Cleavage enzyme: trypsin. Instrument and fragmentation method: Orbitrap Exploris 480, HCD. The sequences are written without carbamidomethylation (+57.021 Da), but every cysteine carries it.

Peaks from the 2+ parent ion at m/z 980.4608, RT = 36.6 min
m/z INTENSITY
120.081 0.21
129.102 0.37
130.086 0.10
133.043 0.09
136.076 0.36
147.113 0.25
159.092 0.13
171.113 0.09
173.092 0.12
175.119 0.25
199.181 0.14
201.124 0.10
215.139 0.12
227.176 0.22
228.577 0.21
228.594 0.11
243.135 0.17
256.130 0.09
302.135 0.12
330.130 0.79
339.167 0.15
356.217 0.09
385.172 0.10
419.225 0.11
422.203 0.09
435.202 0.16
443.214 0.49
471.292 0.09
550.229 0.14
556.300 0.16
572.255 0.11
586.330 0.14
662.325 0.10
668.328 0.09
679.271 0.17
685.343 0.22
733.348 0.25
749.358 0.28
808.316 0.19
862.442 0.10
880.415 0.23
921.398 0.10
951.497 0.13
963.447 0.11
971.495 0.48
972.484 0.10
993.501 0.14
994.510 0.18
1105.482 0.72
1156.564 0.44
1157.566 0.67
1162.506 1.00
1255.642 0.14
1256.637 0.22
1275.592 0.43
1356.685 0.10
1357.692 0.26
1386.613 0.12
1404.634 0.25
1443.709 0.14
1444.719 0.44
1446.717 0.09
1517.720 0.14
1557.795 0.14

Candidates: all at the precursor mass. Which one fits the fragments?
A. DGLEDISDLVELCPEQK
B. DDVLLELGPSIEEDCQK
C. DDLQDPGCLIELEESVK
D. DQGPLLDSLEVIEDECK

B. b and y ions matched: 1 for A, 15 for B, 1 for C and 1 for D.

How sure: 0.99
Peak annotations: 129.10 -> y1-H2O, 130.09 -> y1-NH3, 133.04 -> imm. C(cam), 147.11 -> y1, 302.14 -> a3, 330.13 -> b3, 356.22 -> int(LLE), 435.20 -> y3, 443.21 -> b4, 550.23 -> y4, 556.30 -> b5, 679.27 -> y5, 685.34 -> b6, 808.32 -> y6, 921.40 -> y7, 1105.48 -> y9, 1162.51 -> y10, 1275.59 -> y11, 1386.61 -> y12-H2O, 1404.63 -> y12, 1517.72 -> y13